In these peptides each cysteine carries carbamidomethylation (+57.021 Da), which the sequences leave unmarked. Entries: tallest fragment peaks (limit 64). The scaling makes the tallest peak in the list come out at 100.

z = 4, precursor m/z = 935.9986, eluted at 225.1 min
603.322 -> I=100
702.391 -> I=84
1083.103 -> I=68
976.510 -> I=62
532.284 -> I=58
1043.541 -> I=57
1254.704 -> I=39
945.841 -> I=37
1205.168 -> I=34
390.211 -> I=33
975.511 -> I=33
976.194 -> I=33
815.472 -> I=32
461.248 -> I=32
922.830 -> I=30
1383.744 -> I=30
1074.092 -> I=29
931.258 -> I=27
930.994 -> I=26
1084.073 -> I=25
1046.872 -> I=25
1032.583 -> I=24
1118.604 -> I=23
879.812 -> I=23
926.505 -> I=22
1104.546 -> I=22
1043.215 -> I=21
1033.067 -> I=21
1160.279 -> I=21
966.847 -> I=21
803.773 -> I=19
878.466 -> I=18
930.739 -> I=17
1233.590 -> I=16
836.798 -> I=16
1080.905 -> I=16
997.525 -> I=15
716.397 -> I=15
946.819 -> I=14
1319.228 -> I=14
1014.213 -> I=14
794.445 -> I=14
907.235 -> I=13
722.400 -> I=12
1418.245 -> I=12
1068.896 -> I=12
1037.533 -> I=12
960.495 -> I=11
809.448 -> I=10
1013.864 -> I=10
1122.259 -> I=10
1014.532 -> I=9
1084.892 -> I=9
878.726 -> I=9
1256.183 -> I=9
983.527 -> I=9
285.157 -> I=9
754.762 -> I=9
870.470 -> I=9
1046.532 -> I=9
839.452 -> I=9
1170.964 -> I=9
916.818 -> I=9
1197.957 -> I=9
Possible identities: {"VSAIDFRDIMVTIRPHVLTPFVEECLVAAAGGTR": 0.90}
Modifications: only the fixed ones
Error: +3.0 ppm
Matched intensity: 55%
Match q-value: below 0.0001
Protein match: Electrogenic aspartate/glutamate antiporter SLC25A13, mitochondrial (Slc25a13, Q9QXX4)
Location: 178-211
Protein's organism: Mus musculus
Observed mass: 3739.965 Da
Residues the ladder does not order: V1-R14, P15-H16, V17-L18, G31-R34
Peak labels:
390.211  y4
461.248  y5
532.284  y6
603.322  y7
702.391  y8
722.400  b19^3
754.762  b20^3
803.773  b21^3
809.448  b14^2
815.472  y9
836.798  b22^3
879.812  b23^3
922.830  b24^3
926.505  b16^2
975.511  y10
1013.864  b26^3
1032.583  b18^2
1046.872  b27^3
1074.092  b19-H2O^2
1083.103  b19^2
1104.546  y11
1205.168  b21^2
1233.590  y12
1254.704  b22^2
1319.228  b23^2
1383.744  b24^2

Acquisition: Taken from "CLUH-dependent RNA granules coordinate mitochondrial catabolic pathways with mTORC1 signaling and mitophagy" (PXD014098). The specimen is from Mus musculus. Recorded for this sample: material: primary hepatocytes; genotype: liver-specific Cluh knockout. Proteins were cut into peptides with trypsin. The peptide ions were fragmented by HCD; the mass spectrometer was Q Exactive.